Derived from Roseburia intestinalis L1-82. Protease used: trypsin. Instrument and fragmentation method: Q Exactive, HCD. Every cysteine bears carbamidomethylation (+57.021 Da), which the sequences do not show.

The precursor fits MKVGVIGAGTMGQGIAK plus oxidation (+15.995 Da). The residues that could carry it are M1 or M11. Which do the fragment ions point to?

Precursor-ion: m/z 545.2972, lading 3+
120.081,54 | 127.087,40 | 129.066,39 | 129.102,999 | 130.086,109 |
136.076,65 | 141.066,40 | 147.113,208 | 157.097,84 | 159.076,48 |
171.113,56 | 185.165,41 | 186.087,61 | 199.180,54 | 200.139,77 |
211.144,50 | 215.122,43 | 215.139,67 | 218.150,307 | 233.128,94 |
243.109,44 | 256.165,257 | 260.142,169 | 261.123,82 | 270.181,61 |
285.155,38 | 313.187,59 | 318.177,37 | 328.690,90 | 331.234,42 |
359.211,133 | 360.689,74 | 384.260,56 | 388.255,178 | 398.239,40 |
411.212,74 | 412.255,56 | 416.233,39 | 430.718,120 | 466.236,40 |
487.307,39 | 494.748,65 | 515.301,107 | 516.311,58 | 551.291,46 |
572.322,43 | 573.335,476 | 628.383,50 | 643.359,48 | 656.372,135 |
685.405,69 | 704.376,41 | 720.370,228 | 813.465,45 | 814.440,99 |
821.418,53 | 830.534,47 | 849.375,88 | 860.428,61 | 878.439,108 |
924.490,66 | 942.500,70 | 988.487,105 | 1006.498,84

A fit to b2 at 260.142, b3 at 359.211 and y7 at 720.370 is obtained with M11 and not with M1. MKVGVIGAGTM[+15.9949]GQGIAK, with M11 as the site.

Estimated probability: 99%
Interpreted peaks:
129.066	internal GA
129.102	y1-H2O
130.086	y1-NH3
141.066	internal GT-H2O
147.113	y1
157.097	internal VG
159.076	internal GT
171.113	internal IG
186.087	internal GQ
200.139	y2-H2O
218.150	y2
243.109	internal GQG
256.165	internal VGV
260.142	b2
270.181	internal GVI
328.690	y7-CH4SO 2+
331.234	y3
359.211	b3
360.689	y7 2+
384.260	internal KVGV
388.255	y4
411.212	y8 2+
416.233	b4
430.718	y9-H2O 2+
466.236	y10-H2O 2+
487.307	a5
494.748	y11-H2O 2+
515.301	b5
516.311	y5
551.291	y12-H2O 2+
573.335	y6
628.383	b6
656.372	y7-CH4SO
685.405	b7
720.370	y7
813.465	b9
814.440	y9-CH4SO
821.418	y8
860.428	y9-H2O
878.439	y9
942.500	y11-CH4SO
988.487	y11-H2O
1006.498	y11